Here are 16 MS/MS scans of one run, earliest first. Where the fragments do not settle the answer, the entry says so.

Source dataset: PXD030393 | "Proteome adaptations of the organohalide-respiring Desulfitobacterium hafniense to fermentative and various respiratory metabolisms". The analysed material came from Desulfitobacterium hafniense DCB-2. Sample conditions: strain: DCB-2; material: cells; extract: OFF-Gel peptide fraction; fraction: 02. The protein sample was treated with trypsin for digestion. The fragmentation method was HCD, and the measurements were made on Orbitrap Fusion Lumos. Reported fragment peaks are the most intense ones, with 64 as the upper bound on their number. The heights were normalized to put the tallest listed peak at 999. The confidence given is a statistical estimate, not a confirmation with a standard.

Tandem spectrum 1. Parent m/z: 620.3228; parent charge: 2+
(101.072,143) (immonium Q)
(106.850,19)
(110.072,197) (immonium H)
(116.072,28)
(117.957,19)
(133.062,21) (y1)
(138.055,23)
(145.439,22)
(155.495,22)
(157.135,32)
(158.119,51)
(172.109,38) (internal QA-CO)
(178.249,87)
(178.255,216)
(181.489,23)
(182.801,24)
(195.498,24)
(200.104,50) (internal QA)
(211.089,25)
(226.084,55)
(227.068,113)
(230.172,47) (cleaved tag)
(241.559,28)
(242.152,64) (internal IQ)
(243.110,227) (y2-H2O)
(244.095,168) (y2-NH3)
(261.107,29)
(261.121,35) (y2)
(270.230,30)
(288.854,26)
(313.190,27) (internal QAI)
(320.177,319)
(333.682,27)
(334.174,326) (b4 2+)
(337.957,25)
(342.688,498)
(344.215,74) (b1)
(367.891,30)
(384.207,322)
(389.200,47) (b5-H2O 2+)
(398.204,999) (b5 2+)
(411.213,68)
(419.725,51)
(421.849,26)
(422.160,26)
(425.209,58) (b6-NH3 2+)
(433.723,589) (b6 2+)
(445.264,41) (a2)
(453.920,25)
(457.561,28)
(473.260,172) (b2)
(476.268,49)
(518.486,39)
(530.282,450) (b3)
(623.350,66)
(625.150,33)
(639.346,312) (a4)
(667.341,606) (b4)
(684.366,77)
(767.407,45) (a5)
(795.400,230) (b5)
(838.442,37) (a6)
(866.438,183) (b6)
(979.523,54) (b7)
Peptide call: [TMT6plex]-NEGHQAIQN
Confidence in the match: high
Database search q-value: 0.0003; Stretches of unproven order: none

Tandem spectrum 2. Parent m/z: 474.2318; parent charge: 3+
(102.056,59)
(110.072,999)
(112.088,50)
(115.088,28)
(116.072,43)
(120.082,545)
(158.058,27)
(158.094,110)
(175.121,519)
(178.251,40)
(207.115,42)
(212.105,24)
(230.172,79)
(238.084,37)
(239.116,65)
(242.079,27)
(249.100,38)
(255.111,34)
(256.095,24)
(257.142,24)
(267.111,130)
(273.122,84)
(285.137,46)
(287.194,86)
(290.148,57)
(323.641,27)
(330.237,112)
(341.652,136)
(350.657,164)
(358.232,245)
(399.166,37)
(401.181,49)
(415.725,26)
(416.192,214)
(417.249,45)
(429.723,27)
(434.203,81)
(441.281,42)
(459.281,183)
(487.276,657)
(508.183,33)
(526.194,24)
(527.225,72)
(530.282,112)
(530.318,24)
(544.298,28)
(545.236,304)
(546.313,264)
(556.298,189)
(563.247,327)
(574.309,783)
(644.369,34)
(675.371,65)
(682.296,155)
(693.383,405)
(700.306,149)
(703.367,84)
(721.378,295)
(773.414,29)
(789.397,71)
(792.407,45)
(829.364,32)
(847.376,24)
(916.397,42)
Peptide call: no reliable match

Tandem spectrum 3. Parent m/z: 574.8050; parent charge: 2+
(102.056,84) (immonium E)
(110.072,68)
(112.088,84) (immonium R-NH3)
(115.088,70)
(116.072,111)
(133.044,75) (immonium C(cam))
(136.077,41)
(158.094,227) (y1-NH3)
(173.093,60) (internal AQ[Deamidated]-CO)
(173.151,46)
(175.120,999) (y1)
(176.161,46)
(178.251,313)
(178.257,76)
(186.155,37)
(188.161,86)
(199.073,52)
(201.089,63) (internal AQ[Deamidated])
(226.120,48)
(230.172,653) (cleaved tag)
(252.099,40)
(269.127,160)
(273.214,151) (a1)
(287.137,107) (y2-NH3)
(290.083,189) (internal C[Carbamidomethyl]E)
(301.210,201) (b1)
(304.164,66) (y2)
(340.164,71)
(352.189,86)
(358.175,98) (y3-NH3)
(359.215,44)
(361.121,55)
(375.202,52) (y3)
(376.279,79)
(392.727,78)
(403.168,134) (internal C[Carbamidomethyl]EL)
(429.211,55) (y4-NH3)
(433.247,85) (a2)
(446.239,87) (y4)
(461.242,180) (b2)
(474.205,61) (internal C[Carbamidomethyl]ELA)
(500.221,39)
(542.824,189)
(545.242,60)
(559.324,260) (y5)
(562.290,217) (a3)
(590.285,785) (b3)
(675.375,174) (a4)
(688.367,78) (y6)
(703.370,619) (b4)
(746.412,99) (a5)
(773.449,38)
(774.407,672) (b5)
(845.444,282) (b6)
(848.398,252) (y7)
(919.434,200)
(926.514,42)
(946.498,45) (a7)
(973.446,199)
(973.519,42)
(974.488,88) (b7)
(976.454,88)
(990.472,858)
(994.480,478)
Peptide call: [TMT6plex]-AC[Carbamidomethyl]ELAAQ[Deamidated]R
Confidence in the match: high
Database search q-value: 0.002; Stretches of unproven order: none

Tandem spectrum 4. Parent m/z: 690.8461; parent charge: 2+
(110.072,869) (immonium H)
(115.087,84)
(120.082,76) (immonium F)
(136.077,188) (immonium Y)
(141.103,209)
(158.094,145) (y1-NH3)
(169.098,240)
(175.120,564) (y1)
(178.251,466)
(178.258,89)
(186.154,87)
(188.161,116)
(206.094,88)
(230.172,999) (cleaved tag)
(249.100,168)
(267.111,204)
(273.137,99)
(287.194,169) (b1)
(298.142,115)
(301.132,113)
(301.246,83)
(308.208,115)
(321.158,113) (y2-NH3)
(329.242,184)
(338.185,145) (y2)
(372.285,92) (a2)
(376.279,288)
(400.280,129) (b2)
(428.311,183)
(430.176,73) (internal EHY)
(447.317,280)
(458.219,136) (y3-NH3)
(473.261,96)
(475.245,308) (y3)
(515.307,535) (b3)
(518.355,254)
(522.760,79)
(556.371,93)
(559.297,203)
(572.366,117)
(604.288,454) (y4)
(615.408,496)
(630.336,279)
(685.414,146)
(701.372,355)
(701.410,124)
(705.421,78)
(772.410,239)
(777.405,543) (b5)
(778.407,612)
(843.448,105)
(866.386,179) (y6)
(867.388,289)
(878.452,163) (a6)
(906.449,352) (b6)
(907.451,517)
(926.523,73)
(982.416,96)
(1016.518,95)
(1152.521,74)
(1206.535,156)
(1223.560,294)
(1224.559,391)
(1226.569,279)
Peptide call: [TMT6plex]-GLDFDEHYR
Confidence in the match: high
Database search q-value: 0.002; Stretches of unproven order: F4-D5

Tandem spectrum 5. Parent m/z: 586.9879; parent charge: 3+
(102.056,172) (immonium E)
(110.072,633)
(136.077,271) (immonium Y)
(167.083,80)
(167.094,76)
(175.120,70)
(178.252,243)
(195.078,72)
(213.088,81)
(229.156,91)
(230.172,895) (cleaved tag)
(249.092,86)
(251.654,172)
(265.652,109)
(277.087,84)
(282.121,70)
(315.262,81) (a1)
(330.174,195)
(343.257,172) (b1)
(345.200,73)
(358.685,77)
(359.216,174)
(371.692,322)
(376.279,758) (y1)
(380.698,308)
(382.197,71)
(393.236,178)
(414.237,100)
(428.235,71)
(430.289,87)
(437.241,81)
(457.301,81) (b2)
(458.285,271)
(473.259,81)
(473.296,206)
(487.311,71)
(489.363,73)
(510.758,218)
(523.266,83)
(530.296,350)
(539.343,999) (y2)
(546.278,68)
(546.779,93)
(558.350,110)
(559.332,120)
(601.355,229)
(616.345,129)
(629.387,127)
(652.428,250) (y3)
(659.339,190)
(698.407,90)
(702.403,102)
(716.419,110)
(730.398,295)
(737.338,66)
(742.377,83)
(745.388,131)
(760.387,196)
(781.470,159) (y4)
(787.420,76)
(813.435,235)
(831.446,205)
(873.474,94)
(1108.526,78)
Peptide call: [TMT6plex]-LNQETM[Dioxidation]ELYK[TMT6plex]
Confidence in the match: fairly high
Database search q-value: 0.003; Stretches of unproven order: Q3-M6

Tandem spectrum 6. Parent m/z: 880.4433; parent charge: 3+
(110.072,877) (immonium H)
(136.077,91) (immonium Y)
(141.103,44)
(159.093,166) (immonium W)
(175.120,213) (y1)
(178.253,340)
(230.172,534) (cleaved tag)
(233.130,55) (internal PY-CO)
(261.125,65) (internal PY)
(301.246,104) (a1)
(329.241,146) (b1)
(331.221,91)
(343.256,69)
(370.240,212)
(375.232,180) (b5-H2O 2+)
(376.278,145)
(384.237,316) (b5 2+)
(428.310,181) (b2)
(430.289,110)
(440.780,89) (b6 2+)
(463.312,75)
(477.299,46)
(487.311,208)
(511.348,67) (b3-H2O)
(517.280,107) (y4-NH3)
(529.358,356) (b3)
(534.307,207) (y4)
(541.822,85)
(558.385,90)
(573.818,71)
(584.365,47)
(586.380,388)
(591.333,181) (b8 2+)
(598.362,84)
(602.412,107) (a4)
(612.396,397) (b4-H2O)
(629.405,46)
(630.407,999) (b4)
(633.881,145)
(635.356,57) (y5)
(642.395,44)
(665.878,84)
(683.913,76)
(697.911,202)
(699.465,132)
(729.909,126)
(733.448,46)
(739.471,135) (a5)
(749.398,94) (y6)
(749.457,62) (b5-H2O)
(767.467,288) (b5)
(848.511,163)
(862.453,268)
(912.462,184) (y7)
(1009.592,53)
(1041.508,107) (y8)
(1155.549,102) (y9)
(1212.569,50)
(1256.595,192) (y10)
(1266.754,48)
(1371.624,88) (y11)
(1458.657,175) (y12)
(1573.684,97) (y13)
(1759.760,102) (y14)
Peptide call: [TMT6plex]-VVTTHLWDSDTNEYNTPYVR
Confidence in the match: high
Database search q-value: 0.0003; Stretches of unproven order: P17-V19

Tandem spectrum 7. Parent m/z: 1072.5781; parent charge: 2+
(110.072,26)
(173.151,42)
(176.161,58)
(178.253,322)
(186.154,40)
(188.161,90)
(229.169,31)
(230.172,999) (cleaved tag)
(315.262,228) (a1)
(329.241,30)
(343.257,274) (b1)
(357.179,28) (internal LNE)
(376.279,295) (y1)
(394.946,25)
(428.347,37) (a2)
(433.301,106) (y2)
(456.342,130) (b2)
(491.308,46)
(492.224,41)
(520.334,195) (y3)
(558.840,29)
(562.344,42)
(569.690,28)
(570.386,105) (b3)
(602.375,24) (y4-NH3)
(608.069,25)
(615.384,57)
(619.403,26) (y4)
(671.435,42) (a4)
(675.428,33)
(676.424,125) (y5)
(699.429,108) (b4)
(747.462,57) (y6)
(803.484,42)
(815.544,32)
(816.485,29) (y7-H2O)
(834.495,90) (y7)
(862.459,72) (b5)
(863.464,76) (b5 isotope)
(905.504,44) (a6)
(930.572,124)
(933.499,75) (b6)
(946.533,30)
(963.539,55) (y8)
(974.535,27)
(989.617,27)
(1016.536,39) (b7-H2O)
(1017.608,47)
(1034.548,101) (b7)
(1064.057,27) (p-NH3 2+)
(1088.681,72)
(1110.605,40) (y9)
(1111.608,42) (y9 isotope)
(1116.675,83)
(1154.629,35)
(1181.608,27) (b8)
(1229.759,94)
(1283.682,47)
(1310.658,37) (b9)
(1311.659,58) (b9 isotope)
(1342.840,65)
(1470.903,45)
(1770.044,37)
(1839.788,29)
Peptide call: [TMT6plex]-ILNEM[Dioxidation]ATFESAGVSGK[TMT6plex]
Confidence in the match: fairly high
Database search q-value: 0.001; Stretches of unproven order: none

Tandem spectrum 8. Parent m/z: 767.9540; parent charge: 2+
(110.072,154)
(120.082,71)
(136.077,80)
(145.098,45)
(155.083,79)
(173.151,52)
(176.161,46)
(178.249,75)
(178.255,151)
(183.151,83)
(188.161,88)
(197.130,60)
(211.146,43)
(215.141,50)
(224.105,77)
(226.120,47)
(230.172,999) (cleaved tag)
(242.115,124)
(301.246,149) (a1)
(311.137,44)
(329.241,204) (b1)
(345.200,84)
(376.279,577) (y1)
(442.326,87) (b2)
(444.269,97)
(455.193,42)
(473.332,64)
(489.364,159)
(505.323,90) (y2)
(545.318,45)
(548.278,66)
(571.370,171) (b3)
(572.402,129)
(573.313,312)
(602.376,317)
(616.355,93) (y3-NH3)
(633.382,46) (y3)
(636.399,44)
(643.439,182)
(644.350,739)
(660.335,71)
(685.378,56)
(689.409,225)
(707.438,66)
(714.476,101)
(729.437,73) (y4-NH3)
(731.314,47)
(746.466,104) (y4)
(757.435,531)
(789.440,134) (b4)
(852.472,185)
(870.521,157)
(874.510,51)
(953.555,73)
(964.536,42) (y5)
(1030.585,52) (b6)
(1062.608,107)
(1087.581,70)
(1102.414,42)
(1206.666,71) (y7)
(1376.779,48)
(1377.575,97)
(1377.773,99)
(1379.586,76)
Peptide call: [TMT6plex]-VLEW[Dioxidation]LQEK[TMT6plex]
Confidence in the match: fairly high
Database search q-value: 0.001; Stretches of unproven order: none

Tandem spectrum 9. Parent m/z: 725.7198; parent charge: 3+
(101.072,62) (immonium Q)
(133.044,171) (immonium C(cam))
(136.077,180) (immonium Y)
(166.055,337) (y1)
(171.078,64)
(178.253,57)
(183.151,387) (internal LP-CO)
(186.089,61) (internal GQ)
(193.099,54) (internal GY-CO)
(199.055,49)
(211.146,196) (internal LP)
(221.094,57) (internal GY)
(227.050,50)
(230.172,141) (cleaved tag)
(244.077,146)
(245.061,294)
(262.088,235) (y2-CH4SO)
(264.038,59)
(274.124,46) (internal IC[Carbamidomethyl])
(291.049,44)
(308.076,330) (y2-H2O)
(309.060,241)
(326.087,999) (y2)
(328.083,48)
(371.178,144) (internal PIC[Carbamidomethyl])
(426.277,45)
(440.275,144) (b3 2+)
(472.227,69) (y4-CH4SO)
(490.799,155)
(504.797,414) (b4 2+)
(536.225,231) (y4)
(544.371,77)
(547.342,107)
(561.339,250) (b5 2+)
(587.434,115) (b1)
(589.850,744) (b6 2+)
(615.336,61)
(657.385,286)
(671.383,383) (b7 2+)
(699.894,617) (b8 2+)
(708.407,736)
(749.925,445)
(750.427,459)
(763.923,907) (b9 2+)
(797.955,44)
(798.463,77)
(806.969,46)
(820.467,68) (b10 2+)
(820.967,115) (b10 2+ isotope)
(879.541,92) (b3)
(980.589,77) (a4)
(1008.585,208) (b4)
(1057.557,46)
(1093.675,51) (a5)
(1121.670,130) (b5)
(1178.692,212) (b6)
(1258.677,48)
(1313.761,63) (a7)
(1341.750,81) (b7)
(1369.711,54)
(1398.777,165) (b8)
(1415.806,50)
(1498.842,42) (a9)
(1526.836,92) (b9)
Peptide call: [TMT6plex]-K[TMT6plex]YEELGYGQLPIC[Carbamidomethyl]M[Oxidation]
Confidence in the match: high
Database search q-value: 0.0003; Stretches of unproven order: Y2-E3, P11-I12

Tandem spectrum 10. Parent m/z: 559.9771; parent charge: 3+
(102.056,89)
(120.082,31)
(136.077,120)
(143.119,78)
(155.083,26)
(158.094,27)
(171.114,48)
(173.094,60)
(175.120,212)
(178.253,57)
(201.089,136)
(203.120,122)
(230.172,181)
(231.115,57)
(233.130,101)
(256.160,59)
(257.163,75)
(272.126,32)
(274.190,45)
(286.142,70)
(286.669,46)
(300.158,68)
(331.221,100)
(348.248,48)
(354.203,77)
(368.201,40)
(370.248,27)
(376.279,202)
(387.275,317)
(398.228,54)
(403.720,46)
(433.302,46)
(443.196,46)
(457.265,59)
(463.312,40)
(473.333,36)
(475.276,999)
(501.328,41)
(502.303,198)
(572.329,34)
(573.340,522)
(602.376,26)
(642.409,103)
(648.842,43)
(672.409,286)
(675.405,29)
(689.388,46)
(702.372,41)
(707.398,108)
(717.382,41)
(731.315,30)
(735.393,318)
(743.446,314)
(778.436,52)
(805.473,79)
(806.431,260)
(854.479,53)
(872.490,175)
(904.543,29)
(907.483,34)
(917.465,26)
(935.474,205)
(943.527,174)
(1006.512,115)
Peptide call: unidentified

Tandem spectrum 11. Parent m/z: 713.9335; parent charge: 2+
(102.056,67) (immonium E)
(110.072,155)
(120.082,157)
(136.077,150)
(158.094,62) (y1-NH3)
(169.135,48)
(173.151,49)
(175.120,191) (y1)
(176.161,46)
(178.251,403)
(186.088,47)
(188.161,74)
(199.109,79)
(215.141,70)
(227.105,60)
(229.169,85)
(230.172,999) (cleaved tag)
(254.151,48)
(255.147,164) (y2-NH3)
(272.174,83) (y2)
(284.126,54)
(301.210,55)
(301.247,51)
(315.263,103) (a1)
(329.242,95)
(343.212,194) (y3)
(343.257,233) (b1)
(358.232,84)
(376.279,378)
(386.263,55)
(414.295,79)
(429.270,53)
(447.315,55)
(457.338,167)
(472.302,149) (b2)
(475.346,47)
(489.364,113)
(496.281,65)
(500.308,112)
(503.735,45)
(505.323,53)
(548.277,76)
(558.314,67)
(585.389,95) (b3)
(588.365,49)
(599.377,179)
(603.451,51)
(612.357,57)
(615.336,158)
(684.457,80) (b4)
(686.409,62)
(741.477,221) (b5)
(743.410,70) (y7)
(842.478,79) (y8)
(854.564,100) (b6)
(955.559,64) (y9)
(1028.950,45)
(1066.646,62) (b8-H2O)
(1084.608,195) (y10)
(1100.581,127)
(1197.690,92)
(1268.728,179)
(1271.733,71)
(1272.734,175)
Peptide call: [TMT6plex]-IEIVGLTEAPR
Confidence in the match: high
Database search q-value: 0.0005; Stretches of unproven order: T7-E8

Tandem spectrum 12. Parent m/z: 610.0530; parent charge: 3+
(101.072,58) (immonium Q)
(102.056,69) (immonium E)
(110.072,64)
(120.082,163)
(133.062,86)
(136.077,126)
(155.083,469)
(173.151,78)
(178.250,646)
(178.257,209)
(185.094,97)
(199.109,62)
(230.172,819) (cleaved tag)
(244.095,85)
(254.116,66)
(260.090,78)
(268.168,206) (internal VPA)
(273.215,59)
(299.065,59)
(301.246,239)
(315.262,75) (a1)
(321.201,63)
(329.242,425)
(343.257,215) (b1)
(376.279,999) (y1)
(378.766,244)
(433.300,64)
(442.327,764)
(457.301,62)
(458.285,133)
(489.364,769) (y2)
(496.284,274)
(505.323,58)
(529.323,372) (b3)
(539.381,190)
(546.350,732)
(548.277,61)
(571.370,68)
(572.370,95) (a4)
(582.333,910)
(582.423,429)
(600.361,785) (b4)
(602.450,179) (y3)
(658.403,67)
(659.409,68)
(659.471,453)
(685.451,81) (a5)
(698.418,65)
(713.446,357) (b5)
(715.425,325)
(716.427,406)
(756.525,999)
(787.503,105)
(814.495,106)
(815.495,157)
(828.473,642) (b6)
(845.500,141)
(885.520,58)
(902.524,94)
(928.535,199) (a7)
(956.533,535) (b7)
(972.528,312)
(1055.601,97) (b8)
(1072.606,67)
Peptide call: [TMT6plex]-LGEALDQVPAIIK[TMT6plex] at M+3
Confidence in the match: high
Stretches of unproven order: G2-E3, P9-A10

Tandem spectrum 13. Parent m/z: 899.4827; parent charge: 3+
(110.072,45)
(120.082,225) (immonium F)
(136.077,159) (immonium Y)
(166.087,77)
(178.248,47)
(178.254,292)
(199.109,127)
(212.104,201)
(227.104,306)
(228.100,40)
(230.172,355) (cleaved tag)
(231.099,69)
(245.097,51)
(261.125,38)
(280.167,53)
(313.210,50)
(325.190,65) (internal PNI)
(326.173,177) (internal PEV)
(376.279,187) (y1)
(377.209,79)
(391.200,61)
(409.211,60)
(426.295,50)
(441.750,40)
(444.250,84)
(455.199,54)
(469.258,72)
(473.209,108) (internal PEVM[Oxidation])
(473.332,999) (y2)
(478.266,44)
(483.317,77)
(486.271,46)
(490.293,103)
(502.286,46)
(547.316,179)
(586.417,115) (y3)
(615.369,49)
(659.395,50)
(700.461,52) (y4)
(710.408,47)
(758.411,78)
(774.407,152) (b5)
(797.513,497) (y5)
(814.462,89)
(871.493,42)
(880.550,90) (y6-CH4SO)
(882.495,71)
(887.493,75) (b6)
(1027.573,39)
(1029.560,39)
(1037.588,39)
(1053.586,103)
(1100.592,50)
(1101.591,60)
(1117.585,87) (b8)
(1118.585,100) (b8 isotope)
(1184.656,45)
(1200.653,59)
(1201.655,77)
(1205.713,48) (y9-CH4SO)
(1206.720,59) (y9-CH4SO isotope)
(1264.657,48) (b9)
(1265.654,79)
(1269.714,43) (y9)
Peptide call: [TMT6plex]-M[Dioxidation]LGPNITEFYPEVM[Oxidation]PNLPK[TMT6plex]
Confidence in the match: medium
Other possibilities: [TMT6plex]-M[Dioxidation]LGPNITEFYP[Oxidation]EVMPNLPK[TMT6plex], very low
The peaks do not settle the modification site.

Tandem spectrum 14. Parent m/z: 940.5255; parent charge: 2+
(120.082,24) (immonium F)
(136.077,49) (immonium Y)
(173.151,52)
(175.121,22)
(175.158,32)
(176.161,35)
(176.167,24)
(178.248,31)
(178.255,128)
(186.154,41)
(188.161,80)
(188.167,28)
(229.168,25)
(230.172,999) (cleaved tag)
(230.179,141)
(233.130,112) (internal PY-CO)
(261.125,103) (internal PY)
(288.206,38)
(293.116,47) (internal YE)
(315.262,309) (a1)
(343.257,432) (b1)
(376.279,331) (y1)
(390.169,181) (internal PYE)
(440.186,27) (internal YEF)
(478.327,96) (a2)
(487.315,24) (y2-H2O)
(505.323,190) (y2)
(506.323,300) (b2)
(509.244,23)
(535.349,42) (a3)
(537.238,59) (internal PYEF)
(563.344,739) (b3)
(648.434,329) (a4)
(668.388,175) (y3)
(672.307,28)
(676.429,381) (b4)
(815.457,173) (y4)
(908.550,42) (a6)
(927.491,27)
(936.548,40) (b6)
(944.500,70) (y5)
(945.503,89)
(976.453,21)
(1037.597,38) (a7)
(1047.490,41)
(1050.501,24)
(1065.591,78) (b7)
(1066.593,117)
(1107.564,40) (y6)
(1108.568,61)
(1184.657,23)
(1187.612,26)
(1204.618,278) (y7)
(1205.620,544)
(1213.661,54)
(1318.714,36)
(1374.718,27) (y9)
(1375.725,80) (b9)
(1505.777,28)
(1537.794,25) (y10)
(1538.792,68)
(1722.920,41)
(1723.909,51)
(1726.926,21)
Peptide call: [TMT6plex]-LYGLPYEFYEK[TMT6plex]
Confidence in the match: high
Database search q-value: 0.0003; Stretches of unproven order: none

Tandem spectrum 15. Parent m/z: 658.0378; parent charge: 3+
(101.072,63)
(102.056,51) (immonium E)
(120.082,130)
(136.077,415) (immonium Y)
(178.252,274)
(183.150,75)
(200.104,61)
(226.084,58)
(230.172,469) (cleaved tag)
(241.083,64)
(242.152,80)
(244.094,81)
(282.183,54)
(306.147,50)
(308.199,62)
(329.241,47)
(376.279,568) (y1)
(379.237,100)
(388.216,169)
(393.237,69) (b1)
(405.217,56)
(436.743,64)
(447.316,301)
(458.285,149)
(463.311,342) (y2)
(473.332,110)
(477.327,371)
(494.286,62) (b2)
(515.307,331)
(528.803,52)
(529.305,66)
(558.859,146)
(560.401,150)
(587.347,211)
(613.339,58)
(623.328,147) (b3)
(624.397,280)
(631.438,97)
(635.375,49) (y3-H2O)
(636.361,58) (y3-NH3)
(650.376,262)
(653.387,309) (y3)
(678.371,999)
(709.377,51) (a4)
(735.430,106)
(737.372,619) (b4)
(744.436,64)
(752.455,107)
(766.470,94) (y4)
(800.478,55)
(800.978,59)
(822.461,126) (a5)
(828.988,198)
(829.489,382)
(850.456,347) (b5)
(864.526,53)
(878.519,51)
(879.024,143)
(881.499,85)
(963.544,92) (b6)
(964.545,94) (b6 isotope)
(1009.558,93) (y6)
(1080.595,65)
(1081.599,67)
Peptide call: [TMT6plex]-YTENILNEIW[Trp->Kynurenin]SK[TMT6plex]
Confidence in the match: fairly high
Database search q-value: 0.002; Stretches of unproven order: N7-E8

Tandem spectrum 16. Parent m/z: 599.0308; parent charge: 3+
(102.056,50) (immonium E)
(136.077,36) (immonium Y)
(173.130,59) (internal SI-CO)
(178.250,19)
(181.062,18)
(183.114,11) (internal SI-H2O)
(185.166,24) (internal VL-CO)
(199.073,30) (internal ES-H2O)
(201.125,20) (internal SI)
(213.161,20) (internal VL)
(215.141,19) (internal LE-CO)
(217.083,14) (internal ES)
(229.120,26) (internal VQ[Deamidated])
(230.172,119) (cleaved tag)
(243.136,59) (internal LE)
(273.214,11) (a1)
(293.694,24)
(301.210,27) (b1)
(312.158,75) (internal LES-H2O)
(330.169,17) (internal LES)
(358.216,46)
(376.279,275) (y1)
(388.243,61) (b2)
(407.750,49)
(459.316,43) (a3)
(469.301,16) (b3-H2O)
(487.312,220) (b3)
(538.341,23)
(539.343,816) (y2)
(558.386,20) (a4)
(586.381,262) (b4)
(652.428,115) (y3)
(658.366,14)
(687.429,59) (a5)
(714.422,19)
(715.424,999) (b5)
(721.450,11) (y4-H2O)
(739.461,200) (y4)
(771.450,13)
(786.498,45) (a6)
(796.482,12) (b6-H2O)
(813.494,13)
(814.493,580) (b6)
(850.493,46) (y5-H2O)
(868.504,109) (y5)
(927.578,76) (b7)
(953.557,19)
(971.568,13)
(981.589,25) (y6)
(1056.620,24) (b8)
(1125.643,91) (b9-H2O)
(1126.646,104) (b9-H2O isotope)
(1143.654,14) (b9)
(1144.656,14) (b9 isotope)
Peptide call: [TMT6plex]-ASVVQ[Deamidated]VLESIYK[TMT6plex]
Confidence in the match: high
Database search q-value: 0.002; Stretches of unproven order: none